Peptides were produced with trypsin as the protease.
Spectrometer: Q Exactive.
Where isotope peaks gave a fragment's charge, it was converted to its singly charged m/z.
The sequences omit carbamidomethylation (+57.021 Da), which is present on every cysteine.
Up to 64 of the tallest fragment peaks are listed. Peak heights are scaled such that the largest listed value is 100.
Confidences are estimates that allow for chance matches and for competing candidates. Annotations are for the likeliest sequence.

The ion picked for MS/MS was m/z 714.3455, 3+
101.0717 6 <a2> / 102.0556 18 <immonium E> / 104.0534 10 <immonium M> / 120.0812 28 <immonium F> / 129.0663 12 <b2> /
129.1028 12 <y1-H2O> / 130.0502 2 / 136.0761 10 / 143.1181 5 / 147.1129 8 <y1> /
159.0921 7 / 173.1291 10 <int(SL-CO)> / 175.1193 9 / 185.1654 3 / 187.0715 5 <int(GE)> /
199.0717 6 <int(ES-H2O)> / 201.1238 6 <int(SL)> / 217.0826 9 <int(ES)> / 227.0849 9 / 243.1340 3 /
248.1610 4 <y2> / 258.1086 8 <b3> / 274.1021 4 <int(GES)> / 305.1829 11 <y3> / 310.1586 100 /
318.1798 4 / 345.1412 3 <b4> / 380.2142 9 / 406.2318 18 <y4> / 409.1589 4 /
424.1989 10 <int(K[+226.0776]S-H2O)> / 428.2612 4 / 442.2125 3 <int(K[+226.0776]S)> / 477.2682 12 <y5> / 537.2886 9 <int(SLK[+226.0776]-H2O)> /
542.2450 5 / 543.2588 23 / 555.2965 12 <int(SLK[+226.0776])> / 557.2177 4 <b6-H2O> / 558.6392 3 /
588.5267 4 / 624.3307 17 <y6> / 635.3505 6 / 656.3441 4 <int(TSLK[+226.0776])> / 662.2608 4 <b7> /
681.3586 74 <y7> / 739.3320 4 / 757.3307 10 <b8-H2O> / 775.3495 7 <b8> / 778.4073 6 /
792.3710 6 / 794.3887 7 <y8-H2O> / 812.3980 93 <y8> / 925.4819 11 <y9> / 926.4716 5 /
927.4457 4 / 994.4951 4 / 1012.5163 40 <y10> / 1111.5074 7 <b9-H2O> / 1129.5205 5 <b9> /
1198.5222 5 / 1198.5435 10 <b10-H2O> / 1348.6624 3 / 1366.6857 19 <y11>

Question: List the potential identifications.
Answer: AGESETSLK[+226.0776]SLMGFATGTK
Estimated confidence: good, 90%

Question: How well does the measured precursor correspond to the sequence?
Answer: The m/z should be 714.3466 in theory, so the error is -1.6 ppm.

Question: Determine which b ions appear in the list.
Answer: b2, b3, b4, b7, b8 and b9.

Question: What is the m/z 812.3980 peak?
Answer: At m/z 812.3980 the ion is y8, which denotes the last 8 residues (MGFATGTK), charge 1+.